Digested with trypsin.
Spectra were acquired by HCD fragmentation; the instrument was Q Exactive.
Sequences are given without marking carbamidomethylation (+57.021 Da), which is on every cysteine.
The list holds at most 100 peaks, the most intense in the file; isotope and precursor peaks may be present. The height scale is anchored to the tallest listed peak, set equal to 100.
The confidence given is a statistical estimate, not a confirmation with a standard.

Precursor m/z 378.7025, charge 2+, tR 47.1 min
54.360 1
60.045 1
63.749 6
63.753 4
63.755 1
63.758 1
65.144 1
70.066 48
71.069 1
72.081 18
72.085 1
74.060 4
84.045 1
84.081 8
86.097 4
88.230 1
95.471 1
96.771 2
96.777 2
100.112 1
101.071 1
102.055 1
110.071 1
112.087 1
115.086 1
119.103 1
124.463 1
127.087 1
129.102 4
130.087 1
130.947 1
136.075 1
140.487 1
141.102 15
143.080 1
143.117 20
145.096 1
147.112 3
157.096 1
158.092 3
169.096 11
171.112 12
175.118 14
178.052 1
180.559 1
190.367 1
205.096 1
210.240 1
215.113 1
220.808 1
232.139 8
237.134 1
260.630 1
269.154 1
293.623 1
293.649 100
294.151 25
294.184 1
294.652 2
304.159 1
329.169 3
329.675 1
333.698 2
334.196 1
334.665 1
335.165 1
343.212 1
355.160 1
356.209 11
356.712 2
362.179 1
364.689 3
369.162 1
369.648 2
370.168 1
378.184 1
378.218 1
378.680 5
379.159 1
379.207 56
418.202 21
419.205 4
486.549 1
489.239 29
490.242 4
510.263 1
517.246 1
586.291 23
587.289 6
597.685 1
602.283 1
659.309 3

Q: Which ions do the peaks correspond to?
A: y1 = 175.118; y2 = 232.139; y4 = 418.202; y5 = 489.239; y6 = 586.291; y6++ = 293.649; y7++ = 329.169; b2 = 171.112; y1-NH3 = 158.092; y2-NH3 = 215.113; a2 = 143.117; internal AP-CO = 141.102; internal AP = 169.096; internal PAGE = 355.160; P immonium = 70.066; V immonium = 72.081; E-H2O immonium = 84.045; E immonium = 102.055; R-NH3 immonium = 112.087; P immonium isotope = 71.069; y6++ isotope = 294.151; y6++ 2nd isotope = 294.652; y4 isotope = 419.205; y5 isotope = 490.242; y6 isotope = 587.289

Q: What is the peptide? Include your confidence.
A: VAPAGEGR (99%)

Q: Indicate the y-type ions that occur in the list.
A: y1, y2, y4, y5, y6 and y7.

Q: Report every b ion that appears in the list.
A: b2.

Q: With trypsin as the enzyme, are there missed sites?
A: None.